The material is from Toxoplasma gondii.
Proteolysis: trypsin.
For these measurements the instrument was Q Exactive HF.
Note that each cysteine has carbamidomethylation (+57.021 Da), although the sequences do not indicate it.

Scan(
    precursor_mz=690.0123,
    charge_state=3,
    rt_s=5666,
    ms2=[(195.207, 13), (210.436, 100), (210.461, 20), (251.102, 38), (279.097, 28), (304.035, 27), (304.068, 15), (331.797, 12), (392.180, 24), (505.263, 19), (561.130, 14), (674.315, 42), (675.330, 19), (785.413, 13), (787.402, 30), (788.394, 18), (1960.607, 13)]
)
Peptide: DYLLLEEEYILNQEQR
How sure: 90%
Modifications: none
Formula: C92H142N22O32
Monoisotopic mass: 2067.0161 Da
Matched intensity: 40%
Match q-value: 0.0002
Precursor neutral mass: 2067.015 Da
Residues whose order the peaks leave open: D1-Y2, L5-I10, N12-R16
Identified fragments: a2 251.102; b2 279.097; b3 392.180; b4 505.263; y5 674.315; y6 787.402